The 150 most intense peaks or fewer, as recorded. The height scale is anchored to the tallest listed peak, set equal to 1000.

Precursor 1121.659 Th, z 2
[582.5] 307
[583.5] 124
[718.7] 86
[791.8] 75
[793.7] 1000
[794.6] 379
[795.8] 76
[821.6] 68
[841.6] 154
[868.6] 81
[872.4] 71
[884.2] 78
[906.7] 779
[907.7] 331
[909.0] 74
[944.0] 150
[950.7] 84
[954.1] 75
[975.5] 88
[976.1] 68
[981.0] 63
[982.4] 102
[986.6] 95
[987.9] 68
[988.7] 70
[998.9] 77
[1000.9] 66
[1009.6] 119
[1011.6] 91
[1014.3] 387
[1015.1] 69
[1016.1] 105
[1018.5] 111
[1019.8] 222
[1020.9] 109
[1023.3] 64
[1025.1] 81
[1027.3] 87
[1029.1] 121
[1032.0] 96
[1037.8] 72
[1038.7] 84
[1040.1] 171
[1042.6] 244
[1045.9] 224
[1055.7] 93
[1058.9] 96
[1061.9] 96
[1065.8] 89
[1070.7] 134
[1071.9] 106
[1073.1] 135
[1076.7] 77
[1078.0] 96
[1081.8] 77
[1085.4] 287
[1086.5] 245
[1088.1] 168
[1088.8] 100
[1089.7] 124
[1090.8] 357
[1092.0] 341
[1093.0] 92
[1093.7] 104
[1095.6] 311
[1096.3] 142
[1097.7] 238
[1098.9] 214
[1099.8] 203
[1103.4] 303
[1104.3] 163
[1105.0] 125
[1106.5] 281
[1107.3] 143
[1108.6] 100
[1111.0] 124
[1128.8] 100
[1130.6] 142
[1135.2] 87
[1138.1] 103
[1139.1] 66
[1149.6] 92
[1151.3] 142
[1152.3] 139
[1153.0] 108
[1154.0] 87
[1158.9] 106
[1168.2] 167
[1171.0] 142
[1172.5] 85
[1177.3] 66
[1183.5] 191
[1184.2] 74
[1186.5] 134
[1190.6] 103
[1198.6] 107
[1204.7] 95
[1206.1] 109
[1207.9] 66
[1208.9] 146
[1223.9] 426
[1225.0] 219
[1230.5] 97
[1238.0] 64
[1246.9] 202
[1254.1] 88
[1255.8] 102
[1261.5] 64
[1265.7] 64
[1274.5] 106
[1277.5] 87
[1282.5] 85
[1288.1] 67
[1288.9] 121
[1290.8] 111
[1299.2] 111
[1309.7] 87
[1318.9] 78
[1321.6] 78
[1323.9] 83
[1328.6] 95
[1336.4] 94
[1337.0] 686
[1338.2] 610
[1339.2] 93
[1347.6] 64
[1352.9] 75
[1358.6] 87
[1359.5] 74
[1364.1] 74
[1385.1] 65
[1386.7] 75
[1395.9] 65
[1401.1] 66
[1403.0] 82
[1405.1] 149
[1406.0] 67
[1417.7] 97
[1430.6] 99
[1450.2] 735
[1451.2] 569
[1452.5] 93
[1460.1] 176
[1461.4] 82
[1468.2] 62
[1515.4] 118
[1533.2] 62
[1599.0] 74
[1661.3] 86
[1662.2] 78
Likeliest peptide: LQELLLAEELALLPNPPIQK (confidence 90%)
Chemical formula: C104H176N24O30
Theoretical neutral mass: 2241.2984 Da
Matched intensity: 32%
Bonds covered: 6 of 19
Measured neutral mass: 2241.303 Da
Residues the ladder does not order: L1-L6, A7-L10, P14-N15, P16-K20
Labelled peaks: 793.7 y_7, 906.7 y_8, 1450.2 b_13, 1337.0 b_12, 1338.2 b_12 iso1, 1451.2 b_13 iso1, 1223.9 b_11, 794.6 y_7 iso1, 1090.8 y_10, 907.7 y_8 iso1, 582.5 y_5, 1019.8 y_9, 1225.0 b_11 iso1, 583.5 y_5 iso1, 1020.9 y_9 iso1, 1318.9 b_12-H2O, 1533.2 y_14

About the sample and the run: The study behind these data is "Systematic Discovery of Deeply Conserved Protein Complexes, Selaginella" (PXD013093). Sample source (organism): Selaginella moellendorffii. Recorded for this sample: run type: fraction series; material: green tissue; extract: native protein extract, size exclusion chromatography; fraction: SEC fraction 04. The proteins had been digested by trypsin. Acquisition was done on Orbitrap Fusion Lumos. MS2 resolution: low (0.5 m/z tolerance).